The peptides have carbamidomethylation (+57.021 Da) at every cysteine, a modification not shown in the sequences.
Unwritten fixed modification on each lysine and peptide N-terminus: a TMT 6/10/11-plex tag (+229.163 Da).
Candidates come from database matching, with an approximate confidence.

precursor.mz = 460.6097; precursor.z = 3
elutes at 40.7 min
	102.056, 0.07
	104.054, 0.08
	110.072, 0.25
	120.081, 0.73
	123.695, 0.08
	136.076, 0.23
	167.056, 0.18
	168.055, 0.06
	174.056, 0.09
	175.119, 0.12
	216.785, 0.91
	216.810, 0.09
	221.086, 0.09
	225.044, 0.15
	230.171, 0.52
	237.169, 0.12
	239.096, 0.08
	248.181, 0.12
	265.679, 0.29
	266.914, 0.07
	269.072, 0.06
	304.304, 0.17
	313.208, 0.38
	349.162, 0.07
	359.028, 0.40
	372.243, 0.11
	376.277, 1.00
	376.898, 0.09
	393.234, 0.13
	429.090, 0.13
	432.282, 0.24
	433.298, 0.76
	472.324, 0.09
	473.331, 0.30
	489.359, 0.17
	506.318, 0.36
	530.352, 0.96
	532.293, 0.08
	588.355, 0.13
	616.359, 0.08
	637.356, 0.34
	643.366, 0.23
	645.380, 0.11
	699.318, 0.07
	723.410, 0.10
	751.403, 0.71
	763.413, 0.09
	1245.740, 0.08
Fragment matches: 376.277 -> y1 +K; 433.298 -> y2 +G; 530.352 -> y3 +P; 265.679 -> y3²⁺; 393.234 -> b1 +Y; 506.318 -> b2 +L; 637.356 -> b3 +M; 751.403 -> b4 +N; 723.410 -> a4; 104.054 -> immonium M; 136.076 -> immonium Y; 230.171 -> intact tag
Matches:
1) YLMNVPGK | 0.99
Mods: only the fixed ones; Calculated mass: 1378.8048 Da; Precursor error: +1.8 ppm; Matched intensity: 47%; Backbone bonds with an ion: 7 of 7; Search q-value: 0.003; Observed mass: 1378.807 Da

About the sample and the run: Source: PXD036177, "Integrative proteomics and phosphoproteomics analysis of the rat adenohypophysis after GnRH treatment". The sample was prepared from Rattus norvegicus. Experimental condition: material: adenohypophysis; multiplexed conditions: negative control and GnRH (gonadorelin) treated. Proteins were cut into peptides with trypsin. Spectra from Q Exactive HF, fragmentation method HCD.